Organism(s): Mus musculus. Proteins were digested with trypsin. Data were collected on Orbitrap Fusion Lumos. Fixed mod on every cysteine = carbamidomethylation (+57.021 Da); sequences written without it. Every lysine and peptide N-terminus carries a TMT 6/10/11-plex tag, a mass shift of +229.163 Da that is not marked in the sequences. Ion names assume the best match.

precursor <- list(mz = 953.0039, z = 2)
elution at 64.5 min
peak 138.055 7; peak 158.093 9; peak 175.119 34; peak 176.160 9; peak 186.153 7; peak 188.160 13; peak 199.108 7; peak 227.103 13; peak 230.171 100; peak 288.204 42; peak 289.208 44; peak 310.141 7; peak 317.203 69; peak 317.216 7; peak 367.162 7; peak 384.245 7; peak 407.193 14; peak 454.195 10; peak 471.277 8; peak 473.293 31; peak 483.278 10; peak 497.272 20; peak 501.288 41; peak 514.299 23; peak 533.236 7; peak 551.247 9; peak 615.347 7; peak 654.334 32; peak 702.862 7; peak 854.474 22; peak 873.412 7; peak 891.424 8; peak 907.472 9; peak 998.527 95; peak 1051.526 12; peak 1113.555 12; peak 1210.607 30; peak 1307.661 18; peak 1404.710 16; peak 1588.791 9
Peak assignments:
* 175.119 = y1 +R
* 288.204 = y2 +I
* 514.299 = y4 +PE
* 615.347 = y5 +T
* 854.474 = y8 +PAA
* 998.527 = y10 +GS
* 1113.555 = y11 +D
* 1210.607 = y12 +P
* 1307.661 = y13 +P
* 654.334 = y13(2+)
* 1404.710 = y14 +P
* 702.862 = y14(2+)
* 1588.791 = y16 +PS
* 317.203 = b1 +S
* 501.288 = b3 +PS
* 907.472 = b7
* 1051.526 = b9 +GS
* 158.093 = y1-17
* 497.272 = y4-17
* 483.278 = b3-18
* 289.208 = a1
* 473.293 = a3
* 199.108 = TP internal
* 227.103 = PE internal
* 310.141 = PPD internal
* 367.162 = PPDG internal
* 407.193 = PPPD internal
* 454.195 = PPDGS internal
* 551.247 = PPPDGS internal
* 230.171 = tag ion
Candidate sequences: {"SPSPPPDGSPAATPEIR": "99%"}
Modifications: only the fixed ones
Formula: C80[13C]4H134N21[15N]O28
From protein: Myc box-dependent-interacting protein 1 (Bin1, O08539)
Protein positions: 296-312
Taxon: Mus musculus
Observed mass: 1903.993 Da
Residues the ladder does not order: P2-S3, G8-S9, P10-A12, P14-E15